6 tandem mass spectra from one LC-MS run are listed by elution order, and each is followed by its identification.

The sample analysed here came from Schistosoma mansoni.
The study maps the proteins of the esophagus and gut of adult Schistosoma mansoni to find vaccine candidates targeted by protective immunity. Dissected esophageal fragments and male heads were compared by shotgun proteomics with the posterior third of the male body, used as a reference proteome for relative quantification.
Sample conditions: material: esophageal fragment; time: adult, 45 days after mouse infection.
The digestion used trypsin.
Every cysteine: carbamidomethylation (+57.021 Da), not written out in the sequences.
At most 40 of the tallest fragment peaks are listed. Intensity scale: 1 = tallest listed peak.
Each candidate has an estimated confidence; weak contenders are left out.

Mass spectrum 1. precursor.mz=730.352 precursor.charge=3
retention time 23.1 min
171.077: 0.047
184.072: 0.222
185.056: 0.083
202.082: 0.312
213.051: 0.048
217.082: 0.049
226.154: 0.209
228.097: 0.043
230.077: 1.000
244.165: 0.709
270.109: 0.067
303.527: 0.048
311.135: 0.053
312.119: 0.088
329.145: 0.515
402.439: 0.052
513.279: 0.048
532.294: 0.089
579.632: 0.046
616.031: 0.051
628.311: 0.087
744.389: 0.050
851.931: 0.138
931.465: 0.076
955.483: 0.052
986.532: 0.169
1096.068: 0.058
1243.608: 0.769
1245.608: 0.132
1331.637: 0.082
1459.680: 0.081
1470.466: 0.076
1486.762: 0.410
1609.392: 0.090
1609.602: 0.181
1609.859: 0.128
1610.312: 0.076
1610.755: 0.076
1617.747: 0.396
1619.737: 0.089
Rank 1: NDVGTSEPSSSTRPIECKPK
P(correct): 90%
Alternatives: none found
Molecular formula: C89H149N27O35S
Monoisotopic mass: 2188.0430 Da
Share of listed intensity explained: 53%
Bond coverage: 6 of 19
Measured neutral mass: 2188.034 Da
Fragment annotation:
202.082,a2
213.051,b2-NH3
217.082,int SE
226.154,y2-H2O
230.077,b2
244.165,y2
311.135,b3-H2O
312.119,b3-NH3
329.145,b3
532.294,y4
628.311,int PIECK
851.931,y15²⁺
1486.762,y13

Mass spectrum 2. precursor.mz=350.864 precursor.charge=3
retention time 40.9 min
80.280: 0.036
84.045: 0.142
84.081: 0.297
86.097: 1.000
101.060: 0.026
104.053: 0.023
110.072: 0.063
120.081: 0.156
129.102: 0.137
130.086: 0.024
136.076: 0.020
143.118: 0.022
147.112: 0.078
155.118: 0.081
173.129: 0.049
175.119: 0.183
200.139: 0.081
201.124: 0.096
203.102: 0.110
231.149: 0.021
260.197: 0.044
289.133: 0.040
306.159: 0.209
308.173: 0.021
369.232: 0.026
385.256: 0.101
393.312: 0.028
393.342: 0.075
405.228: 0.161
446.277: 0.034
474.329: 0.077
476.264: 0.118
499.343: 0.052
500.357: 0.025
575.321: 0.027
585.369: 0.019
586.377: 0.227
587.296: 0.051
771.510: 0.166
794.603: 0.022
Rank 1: KLGFEAVMR
P(correct): 99%
Alternatives: none found
Molecular formula: C47H79N13O12S
Monoisotopic mass: 1049.5692 Da
Share of listed intensity explained: 59%
Bond coverage: 5 of 8
Measured neutral mass: 1049.570 Da
Fragment annotation:
84.045,imm. E-H2O
84.081,imm. K-NH3
86.097,imm. L/I
104.053,imm. M
120.081,imm. F
175.119,y1
289.133,y2-NH3
306.159,y2
405.228,y3
446.277,b4
476.264,y4
575.321,b5
587.296,y5-H2O

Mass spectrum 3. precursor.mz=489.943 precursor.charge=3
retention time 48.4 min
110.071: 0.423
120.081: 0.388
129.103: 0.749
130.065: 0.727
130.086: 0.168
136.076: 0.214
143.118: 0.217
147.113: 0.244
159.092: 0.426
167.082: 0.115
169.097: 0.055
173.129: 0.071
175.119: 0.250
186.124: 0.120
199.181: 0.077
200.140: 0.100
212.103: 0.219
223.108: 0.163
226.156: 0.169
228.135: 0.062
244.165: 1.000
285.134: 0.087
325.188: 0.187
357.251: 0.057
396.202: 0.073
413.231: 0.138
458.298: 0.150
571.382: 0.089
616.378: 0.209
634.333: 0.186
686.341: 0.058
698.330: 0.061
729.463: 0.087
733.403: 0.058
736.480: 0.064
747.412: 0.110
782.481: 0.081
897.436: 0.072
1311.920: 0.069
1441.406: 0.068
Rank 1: KFHWSPNITLPK
P(correct): 99%
Alternatives: none found
Molecular formula: C71H106N18O16
Monoisotopic mass: 1466.8034 Da
Share of listed intensity explained: 63%
Bond coverage: 7 of 11
Measured neutral mass: 1466.807 Da
Fragment annotation:
110.071,imm. H
120.081,imm. F
129.103,y1-H2O
130.086,y1-NH3
147.113,y1
159.092,imm. W
200.140,int NI-CO
212.103,int PN
226.156,y2-H2O
228.135,int NI
244.165,y2
285.134,int FH
325.188,int PNI
357.251,y3
396.202,b3-NH3
413.231,b3
458.298,y4
571.382,y5
686.341,b5
782.481,y7
897.436,b7

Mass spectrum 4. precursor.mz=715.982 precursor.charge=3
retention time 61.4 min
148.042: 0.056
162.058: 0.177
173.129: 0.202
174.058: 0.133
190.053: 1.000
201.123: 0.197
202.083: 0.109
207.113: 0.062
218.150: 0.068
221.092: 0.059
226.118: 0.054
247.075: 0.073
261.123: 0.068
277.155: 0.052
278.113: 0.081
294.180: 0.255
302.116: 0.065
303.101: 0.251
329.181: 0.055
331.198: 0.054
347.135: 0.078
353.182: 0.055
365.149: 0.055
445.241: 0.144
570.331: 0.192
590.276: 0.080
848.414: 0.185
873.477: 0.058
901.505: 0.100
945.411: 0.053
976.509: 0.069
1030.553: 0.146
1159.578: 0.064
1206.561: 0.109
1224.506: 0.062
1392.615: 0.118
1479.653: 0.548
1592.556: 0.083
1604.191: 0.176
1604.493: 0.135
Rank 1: [+42.0106]-M[+15.9949]YGGSISGEDDKYDYLFK
P(correct): 90%
Alternatives: none found
Molecular formula: C96H136N20O34S
Monoisotopic mass: 2144.9249 Da
Share of listed intensity explained: 60%
Bond coverage: 8 of 17
Measured neutral mass: 2144.924 Da
Fragment annotation:
162.058,a1
173.129,int SI-CO
190.053,b1
201.123,int SI
202.083,int GGS
221.092,int YG
277.155,y2-NH3
278.113,int YGG
294.180,y2
570.331,y4
848.414,y6
976.509,y7
1206.561,y9
1392.615,y11
1479.653,y12

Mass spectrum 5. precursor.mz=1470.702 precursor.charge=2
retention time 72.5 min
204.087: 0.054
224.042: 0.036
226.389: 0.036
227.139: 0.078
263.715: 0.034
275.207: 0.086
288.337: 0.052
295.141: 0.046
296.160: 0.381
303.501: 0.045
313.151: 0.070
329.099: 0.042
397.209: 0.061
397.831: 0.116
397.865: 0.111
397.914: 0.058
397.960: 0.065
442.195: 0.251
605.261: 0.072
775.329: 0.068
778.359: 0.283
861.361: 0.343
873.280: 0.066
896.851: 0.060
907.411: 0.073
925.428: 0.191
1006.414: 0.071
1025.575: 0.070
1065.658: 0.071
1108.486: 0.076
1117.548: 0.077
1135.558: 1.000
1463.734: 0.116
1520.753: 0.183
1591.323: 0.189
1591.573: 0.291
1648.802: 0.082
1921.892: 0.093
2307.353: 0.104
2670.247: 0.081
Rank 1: [+42.0106]-ALSTPSQEYSWQGTNLPLFGSDEDKK
P(correct): 90%
Alternatives: none found
Molecular formula: C130H194N32O46
Monoisotopic mass: 2939.3825 Da
Share of listed intensity explained: 58%
Bond coverage: 9 of 25
Measured neutral mass: 2939.389 Da
Fragment annotation:
227.139,b2
275.207,y2
295.141,int PSQ-H2O
296.160,b3-H2O
313.151,int PSQ
397.209,b4-H2O
442.195,int PSQE
778.359,y7
907.411,y8-H2O
925.428,y8
1117.548,y10-H2O
1135.558,y10
1463.734,y13
1520.753,y14
1648.802,y15
1921.892,y17

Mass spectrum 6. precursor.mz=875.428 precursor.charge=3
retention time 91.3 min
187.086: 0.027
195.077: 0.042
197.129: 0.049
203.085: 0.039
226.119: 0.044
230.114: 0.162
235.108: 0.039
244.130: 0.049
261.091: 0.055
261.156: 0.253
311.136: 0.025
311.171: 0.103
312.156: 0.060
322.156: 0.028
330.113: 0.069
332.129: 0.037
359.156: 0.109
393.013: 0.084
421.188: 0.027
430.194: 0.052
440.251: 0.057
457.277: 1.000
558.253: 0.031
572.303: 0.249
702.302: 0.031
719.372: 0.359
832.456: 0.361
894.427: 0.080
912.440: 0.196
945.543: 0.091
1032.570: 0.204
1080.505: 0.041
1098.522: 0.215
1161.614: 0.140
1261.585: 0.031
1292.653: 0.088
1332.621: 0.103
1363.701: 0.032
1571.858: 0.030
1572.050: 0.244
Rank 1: TQEAQSGPLWYAMESLIFDPVNK
P(correct): 99%
Alternatives: none found
Molecular formula: C119H178N28O37S
Monoisotopic mass: 2623.2628 Da
Share of listed intensity explained: 88%
Bond coverage: 17 of 22
Measured neutral mass: 2623.262 Da
Fragment annotation:
197.129,int PV
203.085,int AM
230.114,b2
235.108,int YA
244.130,y2-NH3
261.091,int ME
261.156,y2
311.171,int PVN
312.156,int DPV
332.129,int AME
359.156,b3
421.188,int WYA
430.194,b4
440.251,y4-NH3
457.277,y4
558.253,b5
572.303,y5
702.302,b7
719.372,y6
832.456,y7
894.427,b9-H2O
912.440,b9
945.543,y8
1032.570,y9
1080.505,b10-H2O
1098.522,b10
1161.614,y10
1261.585,b11
1292.653,y11
1332.621,b12
1363.701,y12